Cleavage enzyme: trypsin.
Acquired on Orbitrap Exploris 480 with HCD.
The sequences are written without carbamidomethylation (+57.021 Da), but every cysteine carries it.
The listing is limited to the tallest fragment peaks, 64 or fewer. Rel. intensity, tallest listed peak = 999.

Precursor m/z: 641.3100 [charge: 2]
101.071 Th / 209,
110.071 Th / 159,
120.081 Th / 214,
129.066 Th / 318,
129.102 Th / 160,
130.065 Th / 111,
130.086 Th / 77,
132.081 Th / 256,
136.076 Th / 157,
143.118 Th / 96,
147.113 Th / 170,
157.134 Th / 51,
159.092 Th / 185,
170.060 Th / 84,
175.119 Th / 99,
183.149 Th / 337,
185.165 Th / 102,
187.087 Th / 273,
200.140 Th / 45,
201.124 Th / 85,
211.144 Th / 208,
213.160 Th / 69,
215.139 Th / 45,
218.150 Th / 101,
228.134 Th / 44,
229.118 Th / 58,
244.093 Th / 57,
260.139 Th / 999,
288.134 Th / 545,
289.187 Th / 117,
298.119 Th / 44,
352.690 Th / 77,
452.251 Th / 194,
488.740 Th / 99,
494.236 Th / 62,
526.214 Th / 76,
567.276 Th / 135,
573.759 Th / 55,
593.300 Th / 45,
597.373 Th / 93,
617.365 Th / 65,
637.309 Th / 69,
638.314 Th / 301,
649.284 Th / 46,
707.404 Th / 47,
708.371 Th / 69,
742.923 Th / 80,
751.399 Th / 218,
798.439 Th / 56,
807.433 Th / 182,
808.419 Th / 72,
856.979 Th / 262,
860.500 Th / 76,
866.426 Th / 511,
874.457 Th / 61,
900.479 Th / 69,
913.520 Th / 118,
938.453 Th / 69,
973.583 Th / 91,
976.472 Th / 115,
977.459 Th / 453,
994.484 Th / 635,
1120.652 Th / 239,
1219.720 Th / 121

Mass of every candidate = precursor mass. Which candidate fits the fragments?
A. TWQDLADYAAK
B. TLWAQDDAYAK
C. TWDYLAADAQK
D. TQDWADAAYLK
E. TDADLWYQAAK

Answer: A, TWQDLADYAAK. The number of matched b and y ions is 10 for A, 5 for B, 3 for C, 2 for D and 4 for E.

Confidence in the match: confident
Interpreted peaks:
| m/z | ion |
|---|---|
| 101.07 | imm(Q) |
| 129.10 | y1-H2O |
| 130.09 | y1-NH3 |
| 136.08 | imm(Y) |
| 147.11 | y1 |
| 159.09 | imm(W) |
| 200.14 | y2-H2O |
| 201.12 | y2-NH3 |
| 218.15 | y2 |
| 229.12 | internal DL |
| 244.09 | internal QD |
| 260.14 | a2 |
| 288.13 | b2 |
| 289.19 | y3 |
| 452.25 | y4 |
| 488.74 | y9-H2O²⁺ |
| 567.28 | y5 |
| 638.31 | y6 |
| 751.40 | y7 |
| 866.43 | y8 |
| 976.47 | y9-H2O |
| 977.46 | y9-NH3 |
| 994.48 | y9 |